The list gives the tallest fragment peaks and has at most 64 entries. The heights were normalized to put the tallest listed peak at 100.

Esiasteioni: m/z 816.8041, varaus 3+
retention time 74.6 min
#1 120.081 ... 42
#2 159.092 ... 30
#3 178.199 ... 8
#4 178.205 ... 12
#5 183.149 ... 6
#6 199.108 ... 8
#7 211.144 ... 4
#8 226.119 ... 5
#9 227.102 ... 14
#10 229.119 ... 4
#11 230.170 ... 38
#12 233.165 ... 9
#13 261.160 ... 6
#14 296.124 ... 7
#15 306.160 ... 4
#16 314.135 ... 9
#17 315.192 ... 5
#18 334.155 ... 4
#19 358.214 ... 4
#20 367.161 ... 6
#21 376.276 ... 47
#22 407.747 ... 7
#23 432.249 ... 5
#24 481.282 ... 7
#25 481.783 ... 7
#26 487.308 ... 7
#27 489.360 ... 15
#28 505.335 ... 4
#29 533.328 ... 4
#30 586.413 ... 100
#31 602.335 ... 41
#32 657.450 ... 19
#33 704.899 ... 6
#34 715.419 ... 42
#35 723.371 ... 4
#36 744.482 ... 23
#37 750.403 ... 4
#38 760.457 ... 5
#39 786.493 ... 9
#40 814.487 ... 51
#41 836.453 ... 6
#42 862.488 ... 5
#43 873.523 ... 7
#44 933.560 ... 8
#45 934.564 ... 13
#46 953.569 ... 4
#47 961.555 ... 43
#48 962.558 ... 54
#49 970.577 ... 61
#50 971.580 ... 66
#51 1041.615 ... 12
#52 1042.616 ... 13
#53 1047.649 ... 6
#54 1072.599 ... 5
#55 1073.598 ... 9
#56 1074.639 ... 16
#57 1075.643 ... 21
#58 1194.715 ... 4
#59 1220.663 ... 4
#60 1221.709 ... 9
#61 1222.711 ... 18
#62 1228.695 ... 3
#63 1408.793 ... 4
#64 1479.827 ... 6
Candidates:
- K(+229.16)EDLVFIFWAPESAPLK(+229.16), 99%
Chemical formula: C113[13C]8H184N22[15N]2O29 | Calculated monoisotopic mass: 2447.3870 Da | Share of listed intensity explained: 80% | Bond coverage: 15 of 16 | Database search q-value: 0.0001 | Protein match: Cofilin-2 (Cfl2, P45591) | Protein positions: 96-112 | Species: Mus musculus | Measured neutral mass: 2447.390 Da | Order not fixed by the main ion series: K1-E2
Assignments: y3 586.41 | y7+i 971.58 | y7 970.58 | b5 814.49 | y1 376.28 | b6 961.56 | imm(F) 120.08 | b4 715.42 | b3 602.34 | intact tag 230.17 | imm(W) 159.09 | y5 744.48 | b7+i 1075.64 | y4 657.45 | b7 1074.64 | y2 489.36 | internal PE 227.10 | y8+i 1042.62 | y8 1041.62 | internal PES 314.14 | internal FI-CO 233.17 | a5 786.49 | b8 1221.71 | internal PE-CO 199.11 | a6 933.56 | b2 487.31 | b6(2+)+i 481.78 | b5(2+) 407.75 | internal PES-H2O 296.12 | y6 873.52 | b6(2+) 481.28 | internal PL-CO 183.15 | internal FI 261.16 | internal FW 334.16 | b4(2+) 358.21 | internal PL 211.14 | internal FW-CO 306.16 | internal DL 229.12

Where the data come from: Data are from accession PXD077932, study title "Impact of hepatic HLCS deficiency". This sample is of Mus musculus origin. Sample conditions: run type: fraction series; material: liver; genotype: Hlcs floxed; time: 24 h fasted; tmt mix: eGFP-injected control and iCre-injected Hlcs liver knockout; fraction: 10. Digest: trypsin. Acquisition details: instrument Orbitrap Fusion Lumos, fragmentation HCD.